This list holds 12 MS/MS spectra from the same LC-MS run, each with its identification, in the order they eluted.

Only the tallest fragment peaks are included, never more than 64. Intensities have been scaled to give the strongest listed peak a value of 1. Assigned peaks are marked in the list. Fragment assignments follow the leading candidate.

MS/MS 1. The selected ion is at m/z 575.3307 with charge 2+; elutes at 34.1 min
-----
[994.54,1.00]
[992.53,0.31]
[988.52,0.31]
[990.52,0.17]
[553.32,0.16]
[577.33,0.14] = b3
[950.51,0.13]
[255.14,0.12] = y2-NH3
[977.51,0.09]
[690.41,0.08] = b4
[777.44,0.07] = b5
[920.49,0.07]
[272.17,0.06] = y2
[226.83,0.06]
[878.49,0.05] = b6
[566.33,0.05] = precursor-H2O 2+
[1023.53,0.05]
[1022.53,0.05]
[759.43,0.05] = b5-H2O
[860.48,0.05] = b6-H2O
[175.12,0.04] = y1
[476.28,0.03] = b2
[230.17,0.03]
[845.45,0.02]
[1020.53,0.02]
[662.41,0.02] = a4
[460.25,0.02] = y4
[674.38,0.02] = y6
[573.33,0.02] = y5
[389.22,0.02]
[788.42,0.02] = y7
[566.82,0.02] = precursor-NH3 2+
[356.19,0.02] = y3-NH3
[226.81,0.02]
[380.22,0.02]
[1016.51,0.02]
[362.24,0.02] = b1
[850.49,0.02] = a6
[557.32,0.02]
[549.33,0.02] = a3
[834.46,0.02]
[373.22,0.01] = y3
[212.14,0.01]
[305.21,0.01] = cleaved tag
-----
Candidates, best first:
1) (tmtpro)-GNTISTPR: 99%

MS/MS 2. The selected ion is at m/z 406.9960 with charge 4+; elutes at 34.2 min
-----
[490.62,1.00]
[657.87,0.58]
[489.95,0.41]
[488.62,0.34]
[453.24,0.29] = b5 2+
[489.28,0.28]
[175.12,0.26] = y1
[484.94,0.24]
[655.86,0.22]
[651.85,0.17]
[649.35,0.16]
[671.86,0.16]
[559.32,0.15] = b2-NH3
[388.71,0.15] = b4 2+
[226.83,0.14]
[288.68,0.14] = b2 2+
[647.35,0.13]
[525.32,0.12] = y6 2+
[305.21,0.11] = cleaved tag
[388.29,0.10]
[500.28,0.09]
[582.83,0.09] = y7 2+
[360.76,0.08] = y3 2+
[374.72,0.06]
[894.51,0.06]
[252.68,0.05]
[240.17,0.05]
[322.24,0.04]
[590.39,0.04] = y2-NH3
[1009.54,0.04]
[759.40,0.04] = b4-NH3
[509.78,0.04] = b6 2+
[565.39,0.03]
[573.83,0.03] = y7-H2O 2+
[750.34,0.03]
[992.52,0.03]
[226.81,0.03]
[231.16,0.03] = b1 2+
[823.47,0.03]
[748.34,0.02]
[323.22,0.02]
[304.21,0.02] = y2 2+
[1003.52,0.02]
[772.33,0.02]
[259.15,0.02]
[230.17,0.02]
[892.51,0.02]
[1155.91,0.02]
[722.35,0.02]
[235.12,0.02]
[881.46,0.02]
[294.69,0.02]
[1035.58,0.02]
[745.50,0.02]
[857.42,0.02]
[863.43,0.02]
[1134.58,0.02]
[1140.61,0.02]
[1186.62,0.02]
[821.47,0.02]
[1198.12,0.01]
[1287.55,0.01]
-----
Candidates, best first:
1) (tmtpro)-RDAEELK(tmtpro)R: 99%

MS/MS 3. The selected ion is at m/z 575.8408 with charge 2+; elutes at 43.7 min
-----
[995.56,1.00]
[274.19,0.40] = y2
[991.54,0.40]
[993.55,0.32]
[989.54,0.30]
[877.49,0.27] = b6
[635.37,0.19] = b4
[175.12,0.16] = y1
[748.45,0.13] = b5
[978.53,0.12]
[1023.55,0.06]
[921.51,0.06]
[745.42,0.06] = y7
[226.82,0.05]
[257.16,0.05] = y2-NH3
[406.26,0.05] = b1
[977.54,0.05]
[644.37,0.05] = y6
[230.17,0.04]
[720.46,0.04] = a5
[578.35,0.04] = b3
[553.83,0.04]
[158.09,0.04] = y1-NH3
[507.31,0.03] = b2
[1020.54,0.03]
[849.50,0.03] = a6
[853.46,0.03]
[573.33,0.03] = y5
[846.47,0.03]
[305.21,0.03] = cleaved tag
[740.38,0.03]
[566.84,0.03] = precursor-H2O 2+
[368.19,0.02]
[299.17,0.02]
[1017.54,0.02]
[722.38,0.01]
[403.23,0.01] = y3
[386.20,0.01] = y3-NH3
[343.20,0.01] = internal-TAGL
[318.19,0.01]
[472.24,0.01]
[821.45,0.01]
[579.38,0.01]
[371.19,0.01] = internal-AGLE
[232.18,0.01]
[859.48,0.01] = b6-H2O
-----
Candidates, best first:
1) (tmtpro)-TTAGLEVR: 99%

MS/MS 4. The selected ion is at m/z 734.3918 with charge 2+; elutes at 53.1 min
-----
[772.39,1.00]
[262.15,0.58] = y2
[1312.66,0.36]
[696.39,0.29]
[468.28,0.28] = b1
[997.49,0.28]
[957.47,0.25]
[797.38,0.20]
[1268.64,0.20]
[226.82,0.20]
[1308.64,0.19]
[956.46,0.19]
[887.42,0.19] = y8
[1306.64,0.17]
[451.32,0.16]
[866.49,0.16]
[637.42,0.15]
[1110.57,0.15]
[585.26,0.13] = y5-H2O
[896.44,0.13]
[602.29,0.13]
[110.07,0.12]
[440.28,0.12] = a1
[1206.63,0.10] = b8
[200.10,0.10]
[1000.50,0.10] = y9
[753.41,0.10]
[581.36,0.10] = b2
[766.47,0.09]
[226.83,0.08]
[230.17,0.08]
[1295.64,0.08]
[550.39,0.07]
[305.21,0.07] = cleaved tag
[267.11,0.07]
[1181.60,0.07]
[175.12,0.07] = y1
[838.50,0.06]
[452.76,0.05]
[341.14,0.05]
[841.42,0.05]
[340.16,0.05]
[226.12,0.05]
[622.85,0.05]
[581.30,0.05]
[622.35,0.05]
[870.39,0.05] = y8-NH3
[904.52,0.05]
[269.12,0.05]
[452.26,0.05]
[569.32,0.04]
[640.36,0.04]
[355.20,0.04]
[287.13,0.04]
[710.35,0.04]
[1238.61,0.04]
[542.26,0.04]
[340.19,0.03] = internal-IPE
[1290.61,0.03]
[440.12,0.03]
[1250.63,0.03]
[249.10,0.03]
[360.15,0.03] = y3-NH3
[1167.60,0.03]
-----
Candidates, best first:
1) (tmtpro)-YLNGIPEDSR: 90%
Probably co-isolated: (tmtpro)-YTAGSGDPLEHESVK(tmtpro) [z=3] - y1 at 451.32, y2 at 550.39, b2 at 569.32, y3 at 637.42, b3 at 640.36, y4 at 766.47, b7 at 956.46, b10 at 1295.64

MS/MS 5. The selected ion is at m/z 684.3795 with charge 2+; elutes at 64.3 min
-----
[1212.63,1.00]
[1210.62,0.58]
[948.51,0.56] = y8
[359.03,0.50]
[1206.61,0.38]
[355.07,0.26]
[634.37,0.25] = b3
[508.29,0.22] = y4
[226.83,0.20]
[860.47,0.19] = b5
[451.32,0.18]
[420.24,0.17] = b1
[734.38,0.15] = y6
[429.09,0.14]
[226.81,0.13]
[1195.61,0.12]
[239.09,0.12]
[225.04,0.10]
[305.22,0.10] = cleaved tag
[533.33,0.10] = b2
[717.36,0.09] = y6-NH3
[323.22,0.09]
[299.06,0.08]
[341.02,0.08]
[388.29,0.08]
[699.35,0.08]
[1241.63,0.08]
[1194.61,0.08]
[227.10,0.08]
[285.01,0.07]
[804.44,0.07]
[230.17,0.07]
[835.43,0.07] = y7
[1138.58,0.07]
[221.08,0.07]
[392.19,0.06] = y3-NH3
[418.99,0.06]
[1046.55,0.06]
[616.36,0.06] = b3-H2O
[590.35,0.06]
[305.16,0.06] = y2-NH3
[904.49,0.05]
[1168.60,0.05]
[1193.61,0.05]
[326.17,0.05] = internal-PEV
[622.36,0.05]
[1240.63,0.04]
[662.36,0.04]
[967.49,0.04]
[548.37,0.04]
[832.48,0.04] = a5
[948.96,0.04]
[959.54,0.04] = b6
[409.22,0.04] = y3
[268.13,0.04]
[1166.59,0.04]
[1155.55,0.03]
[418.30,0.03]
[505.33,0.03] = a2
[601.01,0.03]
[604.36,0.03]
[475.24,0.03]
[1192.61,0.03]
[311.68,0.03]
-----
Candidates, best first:
1) (tmtpro)-DLTPEVSFR: 99%

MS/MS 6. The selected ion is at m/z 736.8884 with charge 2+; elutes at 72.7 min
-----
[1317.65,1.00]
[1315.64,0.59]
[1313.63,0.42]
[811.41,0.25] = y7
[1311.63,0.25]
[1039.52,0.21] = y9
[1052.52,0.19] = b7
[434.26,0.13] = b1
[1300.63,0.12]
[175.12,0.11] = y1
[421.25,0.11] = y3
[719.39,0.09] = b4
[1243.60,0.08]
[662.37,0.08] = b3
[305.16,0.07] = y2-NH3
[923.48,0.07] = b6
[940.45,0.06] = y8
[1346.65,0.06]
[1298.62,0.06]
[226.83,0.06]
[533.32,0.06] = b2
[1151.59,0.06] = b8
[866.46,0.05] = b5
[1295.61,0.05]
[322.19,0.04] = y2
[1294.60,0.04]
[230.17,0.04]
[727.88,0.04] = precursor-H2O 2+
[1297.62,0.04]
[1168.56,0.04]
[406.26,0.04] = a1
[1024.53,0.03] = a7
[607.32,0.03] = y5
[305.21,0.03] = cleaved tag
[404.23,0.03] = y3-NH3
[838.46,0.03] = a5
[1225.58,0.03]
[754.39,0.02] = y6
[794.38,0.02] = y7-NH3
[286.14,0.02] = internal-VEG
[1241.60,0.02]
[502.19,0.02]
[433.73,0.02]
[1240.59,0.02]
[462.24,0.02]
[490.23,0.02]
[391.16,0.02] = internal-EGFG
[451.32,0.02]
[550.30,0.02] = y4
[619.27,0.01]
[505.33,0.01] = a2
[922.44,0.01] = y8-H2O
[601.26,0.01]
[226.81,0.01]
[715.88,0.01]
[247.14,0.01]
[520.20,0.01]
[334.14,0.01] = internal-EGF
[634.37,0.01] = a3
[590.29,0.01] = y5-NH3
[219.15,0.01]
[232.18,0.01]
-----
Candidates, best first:
1) (tmtpro)-EVEGFGEVFR: 99%

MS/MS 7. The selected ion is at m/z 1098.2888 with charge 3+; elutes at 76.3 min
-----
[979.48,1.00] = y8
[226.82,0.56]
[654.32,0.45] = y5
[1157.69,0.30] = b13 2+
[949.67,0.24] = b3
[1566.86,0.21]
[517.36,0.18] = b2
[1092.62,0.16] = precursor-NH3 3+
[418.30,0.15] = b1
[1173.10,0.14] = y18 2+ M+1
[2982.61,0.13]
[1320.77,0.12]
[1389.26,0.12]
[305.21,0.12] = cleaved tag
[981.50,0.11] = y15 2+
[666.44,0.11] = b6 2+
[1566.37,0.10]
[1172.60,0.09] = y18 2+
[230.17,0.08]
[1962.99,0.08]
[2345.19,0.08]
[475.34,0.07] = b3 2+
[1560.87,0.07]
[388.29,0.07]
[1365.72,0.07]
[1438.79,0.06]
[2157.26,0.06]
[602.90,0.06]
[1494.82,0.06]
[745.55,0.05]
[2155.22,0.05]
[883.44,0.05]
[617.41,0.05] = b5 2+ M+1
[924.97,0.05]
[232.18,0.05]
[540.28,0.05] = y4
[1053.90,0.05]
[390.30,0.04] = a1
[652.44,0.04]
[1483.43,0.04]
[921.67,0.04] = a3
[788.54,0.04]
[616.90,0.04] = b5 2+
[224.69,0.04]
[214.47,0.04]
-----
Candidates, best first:
1) (tmtpro)-LVK(tmtpro)PWVGGYTGK(tmtpro)DPLDNTYTR: 90%

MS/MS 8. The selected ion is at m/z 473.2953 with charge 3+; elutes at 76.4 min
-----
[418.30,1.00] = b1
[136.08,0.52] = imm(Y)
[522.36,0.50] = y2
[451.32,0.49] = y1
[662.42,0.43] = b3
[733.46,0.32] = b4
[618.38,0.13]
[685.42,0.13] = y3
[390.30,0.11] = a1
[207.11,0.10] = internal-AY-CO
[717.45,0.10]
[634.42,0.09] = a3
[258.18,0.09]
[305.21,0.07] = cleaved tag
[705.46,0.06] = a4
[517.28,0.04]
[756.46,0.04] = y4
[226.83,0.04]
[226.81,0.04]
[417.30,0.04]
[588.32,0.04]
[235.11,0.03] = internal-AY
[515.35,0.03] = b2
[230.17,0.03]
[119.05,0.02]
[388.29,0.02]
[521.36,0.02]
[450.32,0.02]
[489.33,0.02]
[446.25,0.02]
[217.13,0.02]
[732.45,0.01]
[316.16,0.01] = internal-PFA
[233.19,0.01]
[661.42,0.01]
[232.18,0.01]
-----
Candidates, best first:
1) (tmtpro)-LPFAYAK(tmtpro): 99%

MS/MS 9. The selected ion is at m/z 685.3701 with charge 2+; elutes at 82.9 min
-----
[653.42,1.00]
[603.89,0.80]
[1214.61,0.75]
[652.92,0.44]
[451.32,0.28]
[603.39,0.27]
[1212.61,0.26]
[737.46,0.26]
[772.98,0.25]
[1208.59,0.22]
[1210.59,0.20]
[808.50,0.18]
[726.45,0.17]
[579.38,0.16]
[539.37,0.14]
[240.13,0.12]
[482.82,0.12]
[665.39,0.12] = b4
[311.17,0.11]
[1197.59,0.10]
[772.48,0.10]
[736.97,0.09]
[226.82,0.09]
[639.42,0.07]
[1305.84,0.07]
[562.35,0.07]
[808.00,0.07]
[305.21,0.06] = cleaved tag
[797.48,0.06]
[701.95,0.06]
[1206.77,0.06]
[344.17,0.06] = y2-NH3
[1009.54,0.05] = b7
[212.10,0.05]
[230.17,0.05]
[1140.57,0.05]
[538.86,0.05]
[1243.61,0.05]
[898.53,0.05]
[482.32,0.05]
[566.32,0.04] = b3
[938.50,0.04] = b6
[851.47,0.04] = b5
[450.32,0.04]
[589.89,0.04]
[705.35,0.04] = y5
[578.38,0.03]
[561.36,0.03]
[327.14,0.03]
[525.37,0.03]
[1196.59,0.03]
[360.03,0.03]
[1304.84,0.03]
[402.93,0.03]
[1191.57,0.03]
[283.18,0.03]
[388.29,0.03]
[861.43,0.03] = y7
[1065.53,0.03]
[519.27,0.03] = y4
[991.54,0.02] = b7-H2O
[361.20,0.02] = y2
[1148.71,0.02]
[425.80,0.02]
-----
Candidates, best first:
1) (tmtpro)-GFGVWSAWR: 90%
Probably co-isolated: (tmtpro)-K(tmtpro)LNIEVPAAAVQTAFQK(tmtpro) [z=4] - y1 at 451.32, y2 at 579.38, y3 at 726.45, y4 at 797.48, y5 at 898.53, b5 at 1206.77, b6 at 1305.84

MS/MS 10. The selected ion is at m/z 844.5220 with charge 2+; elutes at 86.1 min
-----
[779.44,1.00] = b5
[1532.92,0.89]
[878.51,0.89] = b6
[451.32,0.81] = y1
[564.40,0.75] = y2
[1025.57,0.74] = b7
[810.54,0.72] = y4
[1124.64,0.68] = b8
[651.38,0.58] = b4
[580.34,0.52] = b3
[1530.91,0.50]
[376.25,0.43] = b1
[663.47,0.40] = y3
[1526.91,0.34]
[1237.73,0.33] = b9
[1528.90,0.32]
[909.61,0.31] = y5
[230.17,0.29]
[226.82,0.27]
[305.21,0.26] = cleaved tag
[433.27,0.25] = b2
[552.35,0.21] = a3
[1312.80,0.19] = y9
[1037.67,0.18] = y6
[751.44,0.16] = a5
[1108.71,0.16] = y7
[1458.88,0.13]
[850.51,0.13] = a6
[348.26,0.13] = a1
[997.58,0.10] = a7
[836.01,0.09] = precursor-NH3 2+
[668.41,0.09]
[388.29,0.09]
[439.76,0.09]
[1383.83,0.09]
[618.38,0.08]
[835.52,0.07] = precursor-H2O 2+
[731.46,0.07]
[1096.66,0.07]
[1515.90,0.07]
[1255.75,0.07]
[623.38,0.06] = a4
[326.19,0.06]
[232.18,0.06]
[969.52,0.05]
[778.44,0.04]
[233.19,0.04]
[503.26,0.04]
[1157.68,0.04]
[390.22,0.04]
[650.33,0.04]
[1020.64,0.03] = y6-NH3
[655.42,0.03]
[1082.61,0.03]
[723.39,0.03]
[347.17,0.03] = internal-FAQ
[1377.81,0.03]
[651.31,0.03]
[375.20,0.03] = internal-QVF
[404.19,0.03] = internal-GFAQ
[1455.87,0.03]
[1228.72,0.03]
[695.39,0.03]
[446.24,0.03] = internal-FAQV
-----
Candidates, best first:
1) (tmtpro)-AGFAQVFVLK(tmtpro): 99%

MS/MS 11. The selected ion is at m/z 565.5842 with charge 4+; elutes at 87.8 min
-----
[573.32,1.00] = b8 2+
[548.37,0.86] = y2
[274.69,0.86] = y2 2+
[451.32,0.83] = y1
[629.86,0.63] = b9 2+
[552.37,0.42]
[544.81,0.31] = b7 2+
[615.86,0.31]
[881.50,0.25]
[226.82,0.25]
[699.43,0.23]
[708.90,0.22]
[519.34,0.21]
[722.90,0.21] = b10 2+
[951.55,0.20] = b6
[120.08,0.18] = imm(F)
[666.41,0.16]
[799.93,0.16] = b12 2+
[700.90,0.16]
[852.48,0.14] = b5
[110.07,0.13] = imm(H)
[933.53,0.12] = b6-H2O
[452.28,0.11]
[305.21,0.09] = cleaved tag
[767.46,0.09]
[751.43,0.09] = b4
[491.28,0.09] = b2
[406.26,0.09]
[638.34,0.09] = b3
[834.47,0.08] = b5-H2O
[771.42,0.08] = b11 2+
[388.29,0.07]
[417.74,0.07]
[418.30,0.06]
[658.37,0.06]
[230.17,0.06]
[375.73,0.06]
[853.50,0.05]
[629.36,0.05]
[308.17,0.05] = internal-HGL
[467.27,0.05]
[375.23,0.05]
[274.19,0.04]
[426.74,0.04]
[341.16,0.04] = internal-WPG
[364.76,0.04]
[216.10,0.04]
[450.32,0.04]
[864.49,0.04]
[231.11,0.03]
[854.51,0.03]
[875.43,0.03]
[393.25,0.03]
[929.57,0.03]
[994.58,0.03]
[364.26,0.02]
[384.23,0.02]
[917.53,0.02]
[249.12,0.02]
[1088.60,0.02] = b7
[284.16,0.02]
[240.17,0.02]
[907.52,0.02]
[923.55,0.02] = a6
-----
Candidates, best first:
1) (tmtpro)-ADFLTVHGLWPGLPK(tmtpro): 99%

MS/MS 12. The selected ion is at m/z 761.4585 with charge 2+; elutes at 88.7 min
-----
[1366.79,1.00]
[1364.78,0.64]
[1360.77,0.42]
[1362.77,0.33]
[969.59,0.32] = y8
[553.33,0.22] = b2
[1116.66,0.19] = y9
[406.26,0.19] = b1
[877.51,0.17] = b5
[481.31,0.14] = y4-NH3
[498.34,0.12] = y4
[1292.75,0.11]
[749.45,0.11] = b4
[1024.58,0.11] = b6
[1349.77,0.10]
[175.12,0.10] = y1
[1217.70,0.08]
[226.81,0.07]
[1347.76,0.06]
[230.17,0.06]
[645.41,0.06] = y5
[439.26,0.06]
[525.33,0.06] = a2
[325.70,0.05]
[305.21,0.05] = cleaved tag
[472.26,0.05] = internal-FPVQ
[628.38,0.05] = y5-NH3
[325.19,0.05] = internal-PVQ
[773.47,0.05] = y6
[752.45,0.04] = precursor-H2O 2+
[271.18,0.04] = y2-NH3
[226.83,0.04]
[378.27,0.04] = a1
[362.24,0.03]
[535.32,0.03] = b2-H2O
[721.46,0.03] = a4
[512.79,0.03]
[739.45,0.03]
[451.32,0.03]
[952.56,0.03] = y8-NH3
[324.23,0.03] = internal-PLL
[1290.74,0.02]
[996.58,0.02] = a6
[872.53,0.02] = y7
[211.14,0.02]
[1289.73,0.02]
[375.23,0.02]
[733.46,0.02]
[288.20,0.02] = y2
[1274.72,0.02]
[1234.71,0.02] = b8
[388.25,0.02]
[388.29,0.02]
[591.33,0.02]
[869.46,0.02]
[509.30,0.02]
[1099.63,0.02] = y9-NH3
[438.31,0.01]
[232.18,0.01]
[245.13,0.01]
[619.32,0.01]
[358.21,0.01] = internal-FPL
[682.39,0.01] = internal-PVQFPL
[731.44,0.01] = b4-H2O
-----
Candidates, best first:
1) (tmtpro)-TFPVQFPLLR: 99%

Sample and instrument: Digestion of the proteins employed trypsin. Acquired on Orbitrap Fusion Lumos.